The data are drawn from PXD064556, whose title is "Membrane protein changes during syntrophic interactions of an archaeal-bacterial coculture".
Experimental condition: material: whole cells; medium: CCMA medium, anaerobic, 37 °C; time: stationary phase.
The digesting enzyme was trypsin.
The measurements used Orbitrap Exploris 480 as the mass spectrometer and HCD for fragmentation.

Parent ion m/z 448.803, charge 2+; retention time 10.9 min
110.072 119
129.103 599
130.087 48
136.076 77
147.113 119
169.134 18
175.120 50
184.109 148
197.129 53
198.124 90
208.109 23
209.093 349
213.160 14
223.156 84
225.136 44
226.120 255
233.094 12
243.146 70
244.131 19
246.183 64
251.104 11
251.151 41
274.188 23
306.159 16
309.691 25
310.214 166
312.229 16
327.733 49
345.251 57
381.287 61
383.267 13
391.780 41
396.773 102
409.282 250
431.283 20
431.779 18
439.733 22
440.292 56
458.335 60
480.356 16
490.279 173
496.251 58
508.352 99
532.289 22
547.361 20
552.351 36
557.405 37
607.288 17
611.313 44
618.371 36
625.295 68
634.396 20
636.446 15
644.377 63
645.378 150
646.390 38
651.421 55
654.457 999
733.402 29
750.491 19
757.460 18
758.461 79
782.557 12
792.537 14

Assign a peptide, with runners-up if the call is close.
NKPVLVVK
P(correct): 99%
Runners-up: none

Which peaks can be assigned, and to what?
147.113 y1 +K, 246.183 y2 +V, 345.251 y3 +V, 458.335 y4 +L, 557.405 y5 +V, 654.457 y6 +P, 327.733 y6 2+, 782.557 y7 +K, 391.780 y7 2+, 243.146 b2 +NK, 552.351 b5 +PVL, 651.421 b6 +V, 750.491 b7 +V, 129.103 y1-H2O, 130.087 y1-NH3, 383.267 y7-NH3 2+, 225.136 b2-H2O, 226.120 b2-NH3, 634.396 b6-NH3, 440.292 prec-NH3 2+, 310.214 PVL internal, 312.229 VLV internal, 409.282 PVLV internal, 508.352 PVLVV internal

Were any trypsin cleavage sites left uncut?
It has none.

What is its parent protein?
Acetyltransferase, GNAT family (DVU_2970, Q726Y6, Nitratidesulfovibrio vulgaris), residues 236 to 243.

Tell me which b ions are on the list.
b2, b5, b6 and b7.

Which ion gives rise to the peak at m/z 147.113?
m/z 147.113 is due to y1, that is, the last residue (K), charge 1+.